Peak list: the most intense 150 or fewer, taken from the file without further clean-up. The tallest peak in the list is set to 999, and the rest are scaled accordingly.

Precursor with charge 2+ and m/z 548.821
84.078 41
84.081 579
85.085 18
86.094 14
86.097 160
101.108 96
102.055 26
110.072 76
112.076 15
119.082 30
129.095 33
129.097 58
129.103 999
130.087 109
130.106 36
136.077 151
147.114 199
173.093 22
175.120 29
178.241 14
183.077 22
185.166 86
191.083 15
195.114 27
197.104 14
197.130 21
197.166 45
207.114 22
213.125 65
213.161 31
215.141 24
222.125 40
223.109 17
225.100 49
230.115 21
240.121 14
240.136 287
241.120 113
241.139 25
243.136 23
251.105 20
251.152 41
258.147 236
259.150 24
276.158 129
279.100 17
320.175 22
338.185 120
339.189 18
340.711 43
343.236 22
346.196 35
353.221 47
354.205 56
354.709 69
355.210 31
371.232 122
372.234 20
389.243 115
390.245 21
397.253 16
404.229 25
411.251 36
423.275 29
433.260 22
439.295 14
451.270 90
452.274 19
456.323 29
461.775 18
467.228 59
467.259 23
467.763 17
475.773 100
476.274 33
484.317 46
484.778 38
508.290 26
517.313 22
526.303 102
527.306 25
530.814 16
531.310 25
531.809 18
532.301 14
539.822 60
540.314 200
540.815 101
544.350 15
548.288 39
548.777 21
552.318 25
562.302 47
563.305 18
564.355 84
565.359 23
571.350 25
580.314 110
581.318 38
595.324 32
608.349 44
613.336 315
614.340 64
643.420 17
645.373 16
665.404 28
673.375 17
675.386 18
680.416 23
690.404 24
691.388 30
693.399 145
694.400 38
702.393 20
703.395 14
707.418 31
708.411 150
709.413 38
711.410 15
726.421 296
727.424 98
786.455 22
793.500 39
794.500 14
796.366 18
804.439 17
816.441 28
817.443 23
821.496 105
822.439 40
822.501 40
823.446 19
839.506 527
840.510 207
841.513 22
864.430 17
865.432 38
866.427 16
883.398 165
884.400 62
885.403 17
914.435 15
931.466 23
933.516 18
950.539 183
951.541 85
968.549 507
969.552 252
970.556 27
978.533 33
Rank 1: KEIISHLEK
Reliability: very high, 99%
Calculated monoisotopic mass: 1095.6288 Da
Backbone bonds with an ion: 8 of 8
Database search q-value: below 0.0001
Stretches of unproven order: none
Annotation:
ion	m/z
y1-18	129.103
imm. K-17	84.081
y7	839.506
y8	968.549
y5	613.336
y6	726.421
b2-18	240.136
y8 isotope	969.552
b2	258.147
y7 isotope	840.510
prec-17(2+)	540.314
y1	147.114
b8	950.539
imm. L/I	86.097
b6	708.411
y2	276.158
b3	371.232
ISH internal	338.185
y3	389.243
b2-17	241.120
y1-17	130.087
b7	821.496
y4	526.303
prec-17(2+) isotope	540.815
b8(2+)	475.773
y6 isotope	727.424
a1	101.108
IISH internal	451.270
b8 isotope	951.541
imm. H	110.072
b6(2+)	354.709
y5 isotope	614.340
prec-18(2+)	539.822
SHLE internal	467.228
b3-17	354.205
SH internal	225.100
b3-18	353.221
b4	484.317
HL internal	251.152
b7 isotope	822.501
a7	793.500
b6 isotope	709.413
y8(2+)	484.778
b7(2+)	411.251
y1-18 isotope	130.106
b6-17(2+)	346.196
b8(2+) isotope	476.274
y5-18	595.324
b6(2+) isotope	355.210
b6-17	691.388
a4	456.323
y8 2nd isotope	970.556
y4-18	508.290
imm. E	102.055
b2-18 isotope	241.139
y4 isotope	527.306
b5	571.350
b6-18	690.404
b2 isotope	259.150
EI-28 internal	215.141
b8-17(2+)	467.259
a6	680.416
EI internal	243.136
y7 2nd isotope	841.513
ISH-18 internal	320.175
a3	343.236
y3 isotope	390.245
b3 isotope	372.234
IISH internal isotope	452.274
ISH internal isotope	339.189
imm. K-17 isotope	85.085
b8-17	933.516
b8-17(2+) isotope	467.763
a7 isotope	794.500
SH-28 internal	197.104

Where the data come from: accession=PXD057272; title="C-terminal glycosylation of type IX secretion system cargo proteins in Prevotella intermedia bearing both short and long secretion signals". Biological source: Prevotella intermedia ATCC 25611 = DSM 20706. Conditions of this sample: strain: ATCC 25611; medium: brain-heart infusion and tryptic soy broth with hemin, vitamin K and cysteine; time: 24 h growth. Protease used: trypsin. Instrument = Orbitrap Fusion Lumos.